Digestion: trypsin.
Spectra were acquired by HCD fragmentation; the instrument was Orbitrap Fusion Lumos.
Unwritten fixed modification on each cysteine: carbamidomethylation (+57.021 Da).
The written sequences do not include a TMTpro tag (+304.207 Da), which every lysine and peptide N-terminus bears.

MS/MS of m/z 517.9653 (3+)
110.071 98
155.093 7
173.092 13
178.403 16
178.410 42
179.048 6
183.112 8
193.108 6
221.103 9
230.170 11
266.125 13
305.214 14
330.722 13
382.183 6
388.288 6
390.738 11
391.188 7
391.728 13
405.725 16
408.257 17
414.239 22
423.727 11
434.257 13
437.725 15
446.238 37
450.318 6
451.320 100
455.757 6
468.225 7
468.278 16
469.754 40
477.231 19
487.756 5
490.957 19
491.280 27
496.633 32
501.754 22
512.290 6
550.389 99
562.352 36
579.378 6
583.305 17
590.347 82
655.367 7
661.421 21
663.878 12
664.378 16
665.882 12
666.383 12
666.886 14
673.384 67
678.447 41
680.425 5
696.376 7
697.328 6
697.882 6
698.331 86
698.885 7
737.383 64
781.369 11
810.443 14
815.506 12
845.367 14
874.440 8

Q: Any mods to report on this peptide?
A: Yes; oxidation on M4.

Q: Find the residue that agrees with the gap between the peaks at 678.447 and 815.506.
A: A residue mass of 137.059, that of histidine (H), matches the observed gap of 137.059.

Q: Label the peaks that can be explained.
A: {"451.320": "y1", "550.389": "y2", "678.447": "y3", "815.506": "y4", "408.257": "y4++", "434.257": "b1", "491.280": "b2", "590.347": "b3", "737.383": "b4", "874.440": "b5", "437.725": "b5++", "501.754": "b6++", "661.421": "y3-NH3", "673.384": "b4-CH4SO", "810.443": "b5-CH4SO", "562.352": "a3", "496.633": "prec-CH4SO+++", "512.290": "prec-NH3+++", "266.125": "HQ internal", "110.071": "immonium H", "305.214": "cleaved tag"}

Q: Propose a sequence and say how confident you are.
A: EGVM(+15.99)HQVK, 0.99

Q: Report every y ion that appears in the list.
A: y1, y2, y3 and y4.

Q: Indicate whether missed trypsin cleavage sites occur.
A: There are none.

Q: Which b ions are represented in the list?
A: b1, b2, b3, b4, b5 and b6.

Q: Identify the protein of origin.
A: E3 ubiquitin-protein ligase TRIP12 (TRIP12, Q14669), residues 924 to 931.